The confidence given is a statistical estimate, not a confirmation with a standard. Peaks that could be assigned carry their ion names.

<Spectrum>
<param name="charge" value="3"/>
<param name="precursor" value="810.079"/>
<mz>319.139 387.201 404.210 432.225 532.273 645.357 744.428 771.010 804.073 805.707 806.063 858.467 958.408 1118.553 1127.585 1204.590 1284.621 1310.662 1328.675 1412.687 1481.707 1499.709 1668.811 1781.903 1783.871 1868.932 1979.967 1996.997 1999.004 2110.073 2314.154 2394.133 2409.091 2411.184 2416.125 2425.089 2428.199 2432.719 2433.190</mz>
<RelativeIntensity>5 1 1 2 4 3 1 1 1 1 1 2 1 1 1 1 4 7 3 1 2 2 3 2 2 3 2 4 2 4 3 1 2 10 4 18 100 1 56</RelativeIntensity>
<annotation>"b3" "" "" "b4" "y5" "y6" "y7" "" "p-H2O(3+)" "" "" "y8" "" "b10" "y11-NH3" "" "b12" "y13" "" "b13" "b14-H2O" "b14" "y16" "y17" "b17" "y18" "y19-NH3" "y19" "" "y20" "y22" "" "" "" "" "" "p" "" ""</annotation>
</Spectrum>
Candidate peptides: {"NGFIQSLKDDPS(-h2o)QSANVLGEAQK": 0.70, "NGFIQSLKDDPSQS(-h2o)ANVLGEAQK": 0.10, "NGFIQSLKD(-h2o)DPSQSANVLGEAQK": 0.05, "NGFIQSLKDD(-h2o)PSQSANVLGEAQK": 0.05, "something else": 0.10}
Protein match: Immunoglobulin G-binding protein A (spa, P38507)
Protein positions: 62-84

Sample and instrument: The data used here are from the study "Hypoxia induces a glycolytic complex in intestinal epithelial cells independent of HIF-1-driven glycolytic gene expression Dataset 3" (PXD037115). In terms of species, the sample is from Homo sapiens. Sample conditions: strain: Caco-2; material: cells. Proteins were cut into peptides with trypsin. Instrument for these spectra: Q Exactive. Charge deconvolution was applied to those fragments whose charge was readable.